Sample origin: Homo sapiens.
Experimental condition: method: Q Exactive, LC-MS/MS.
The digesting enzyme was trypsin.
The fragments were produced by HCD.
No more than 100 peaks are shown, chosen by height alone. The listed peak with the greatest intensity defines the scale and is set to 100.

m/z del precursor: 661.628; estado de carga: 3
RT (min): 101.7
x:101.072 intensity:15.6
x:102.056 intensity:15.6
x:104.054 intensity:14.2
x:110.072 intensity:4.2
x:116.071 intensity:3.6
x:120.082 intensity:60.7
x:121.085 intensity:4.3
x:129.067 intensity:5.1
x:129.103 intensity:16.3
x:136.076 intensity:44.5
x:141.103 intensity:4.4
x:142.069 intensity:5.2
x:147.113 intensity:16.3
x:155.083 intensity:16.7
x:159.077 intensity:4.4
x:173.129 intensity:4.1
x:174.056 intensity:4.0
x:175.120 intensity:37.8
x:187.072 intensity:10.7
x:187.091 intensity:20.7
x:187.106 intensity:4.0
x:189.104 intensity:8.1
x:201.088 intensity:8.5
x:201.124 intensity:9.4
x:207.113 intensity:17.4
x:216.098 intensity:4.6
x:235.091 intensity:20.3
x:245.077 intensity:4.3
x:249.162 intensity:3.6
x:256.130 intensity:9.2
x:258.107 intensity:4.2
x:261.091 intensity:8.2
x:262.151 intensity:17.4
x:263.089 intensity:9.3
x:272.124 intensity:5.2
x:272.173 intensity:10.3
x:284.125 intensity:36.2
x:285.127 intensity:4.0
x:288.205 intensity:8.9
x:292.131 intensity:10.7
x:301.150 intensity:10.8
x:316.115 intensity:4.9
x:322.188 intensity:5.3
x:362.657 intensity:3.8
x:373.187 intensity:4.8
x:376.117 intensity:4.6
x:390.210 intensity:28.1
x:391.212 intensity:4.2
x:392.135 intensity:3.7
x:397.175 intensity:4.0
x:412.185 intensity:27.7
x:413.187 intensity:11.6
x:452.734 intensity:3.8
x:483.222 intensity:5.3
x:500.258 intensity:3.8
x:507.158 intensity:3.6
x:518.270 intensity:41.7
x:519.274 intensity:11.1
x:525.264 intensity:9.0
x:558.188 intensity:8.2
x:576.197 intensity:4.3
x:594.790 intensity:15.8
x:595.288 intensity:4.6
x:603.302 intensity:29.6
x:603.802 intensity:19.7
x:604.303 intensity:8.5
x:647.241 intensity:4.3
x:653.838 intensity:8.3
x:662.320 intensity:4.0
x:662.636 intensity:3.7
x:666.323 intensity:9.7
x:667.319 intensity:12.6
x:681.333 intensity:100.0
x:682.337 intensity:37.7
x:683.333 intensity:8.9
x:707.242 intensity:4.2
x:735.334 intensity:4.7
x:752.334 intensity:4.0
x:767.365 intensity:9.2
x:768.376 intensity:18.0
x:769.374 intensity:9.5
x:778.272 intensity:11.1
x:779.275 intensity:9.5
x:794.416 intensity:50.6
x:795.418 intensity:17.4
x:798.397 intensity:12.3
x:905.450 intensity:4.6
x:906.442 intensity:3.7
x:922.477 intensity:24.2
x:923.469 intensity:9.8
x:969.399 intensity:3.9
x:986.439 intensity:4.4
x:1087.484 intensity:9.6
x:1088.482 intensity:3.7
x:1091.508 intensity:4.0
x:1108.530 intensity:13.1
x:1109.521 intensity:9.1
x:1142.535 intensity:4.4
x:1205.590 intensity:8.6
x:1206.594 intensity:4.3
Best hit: MMEDAEAPGEQLYQQSR
Est. probability: 0.99
PTMs: none
Cleavages seen: 13 of 16
Protein: UPF0449 protein C19orf25 (C19orf25, Q9UFG5)
Protein's organism: Homo sapiens
Stretches of unproven order: A5-E6, G9-E10
Peak annotations:
y1 175.120
y2 262.151
y3 390.210
y4 518.270
y5 681.333
y6 794.416
y7 922.477
y9 1108.530
y10 1205.590
y10^2 603.302
b2 263.089
b3 392.135
b4 507.158
b6 707.242
b7 778.272
y3-NH3 373.187
y4-H2O 500.258
y7-NH3 905.450
y7-H2O^2 452.734
y9-NH3 1091.508
y10-NH3^2 594.790
b2-H2O 245.077
a2 235.091
internal PG 155.083
internal DA-CO 159.077
internal DA 187.072
internal AE 201.088
internal QS 216.098
internal EQ 258.107
internal ME 261.091
internal AEA 272.124
internal PGE 284.125
internal YQ 292.131
internal EDA 316.115
internal MED 376.117
internal PGEQ 412.185
internal PGEQL 525.264
immonium Q 101.072
immonium E 102.056
immonium M 104.054
immonium Y 136.076
internal PGE+i 285.127
y3+i 391.212
internal PGEQ+i 413.187
y4+i 519.274
y10-NH3^2+i 595.288
y10^2+i 603.802
y10^2+2i 604.303
y5+i 682.337
b7+i 779.275
y6+i 795.418
y10+i 1206.594